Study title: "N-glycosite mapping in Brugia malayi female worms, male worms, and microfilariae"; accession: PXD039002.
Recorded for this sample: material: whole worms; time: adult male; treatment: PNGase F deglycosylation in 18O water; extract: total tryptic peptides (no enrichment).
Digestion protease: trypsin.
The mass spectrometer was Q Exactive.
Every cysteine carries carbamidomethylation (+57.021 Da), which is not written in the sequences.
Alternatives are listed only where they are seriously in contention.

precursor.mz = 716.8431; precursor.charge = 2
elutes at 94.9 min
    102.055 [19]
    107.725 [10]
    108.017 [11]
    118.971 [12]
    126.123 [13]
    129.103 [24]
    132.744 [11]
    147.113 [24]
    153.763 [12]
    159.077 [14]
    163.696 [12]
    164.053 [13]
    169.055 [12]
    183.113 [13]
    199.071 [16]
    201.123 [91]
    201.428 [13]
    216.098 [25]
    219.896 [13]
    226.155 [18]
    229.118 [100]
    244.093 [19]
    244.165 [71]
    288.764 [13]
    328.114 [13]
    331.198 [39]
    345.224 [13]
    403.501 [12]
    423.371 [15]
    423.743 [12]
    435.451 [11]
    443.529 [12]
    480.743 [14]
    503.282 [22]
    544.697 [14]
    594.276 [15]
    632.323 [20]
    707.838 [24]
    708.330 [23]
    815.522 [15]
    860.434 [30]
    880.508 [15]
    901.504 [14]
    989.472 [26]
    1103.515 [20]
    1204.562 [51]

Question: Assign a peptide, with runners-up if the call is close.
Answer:
- VETNEDLETASPK, 99%

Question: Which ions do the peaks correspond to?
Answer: b2 229.118, a2 201.123, y2 244.165, y11 1204.562, y3 331.198, y8 860.434, y9 989.472, internal-TN 216.098, y1-H2O 129.103, prec-H2O(2+) 707.838, y1 147.113, prec-NH3(2+) 708.330, y5 503.282, y10 1103.515, y6 632.323, imm E 102.055, internal-NE 244.093, y2-H2O 226.155, y11-NH3(2+) 594.276, internal-AS 159.077

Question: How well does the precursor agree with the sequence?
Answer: Calculation gives m/z 716.8437, hence an error of -0.9 ppm.

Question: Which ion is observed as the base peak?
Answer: m/z 229.118: b2, the first 2 residues (VE), charge 1+.

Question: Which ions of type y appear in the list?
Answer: y1, y2, y3, y5, y6, y8, y9, y10 and y11.